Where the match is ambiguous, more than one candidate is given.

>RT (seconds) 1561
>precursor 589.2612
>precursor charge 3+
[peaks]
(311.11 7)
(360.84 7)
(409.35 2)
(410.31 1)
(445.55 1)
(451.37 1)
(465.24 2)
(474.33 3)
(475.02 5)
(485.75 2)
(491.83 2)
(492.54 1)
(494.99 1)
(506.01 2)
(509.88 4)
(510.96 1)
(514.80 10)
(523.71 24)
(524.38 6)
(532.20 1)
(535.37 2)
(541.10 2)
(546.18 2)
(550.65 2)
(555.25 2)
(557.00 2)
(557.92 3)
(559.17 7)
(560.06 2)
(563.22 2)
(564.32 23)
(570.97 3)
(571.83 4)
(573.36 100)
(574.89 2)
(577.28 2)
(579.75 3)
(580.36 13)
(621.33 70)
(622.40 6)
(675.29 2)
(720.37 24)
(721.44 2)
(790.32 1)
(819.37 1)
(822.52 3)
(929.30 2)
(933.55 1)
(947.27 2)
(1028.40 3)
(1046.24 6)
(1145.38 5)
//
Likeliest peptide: EGM(ox)HSGMSGGVVPDSFR
Estimated probability: 65%
Other candidates: EGMHSGM(ox)SGGVVPDSFR - 30%
The fragments leave the site open.
Protein: Cytosolic nonspecific dipeptidase, putative (Tb10.389.1480, Q389B7); Location: 223-239; Neutral mass: 1764.762 Da
What each peak is for the leading candidate:
311.11 → y5++
360.84 → y6++
409.35 → y3
465.24 → b10-H2O++
474.33 → b10++
514.80 → b11-H2O++
523.71 → b11++
564.32 → b12-H2O++
573.36 → b12++
621.33 → y5
622.40 → y5 isotope
720.37 → y6
721.44 → y6 isotope
929.30 → b10-H2O
947.27 → b10
1028.40 → b11-H2O
1046.24 → b11
1145.38 → b12

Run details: The specimen is from Trypanosoma brucei. Sample conditions: material: cell lysate; treatment: affinity pull-down with TbUMSBP2 bait; extract: high-salt eluate, SDS-PAGE gel band, tryptic digest. The digest was prepared with trypsin. The measurements used LTQ Orbitrap as the mass spectrometer and CID for fragmentation. Low-resolution MS/MS; allow 0.5 m/z on fragment masses.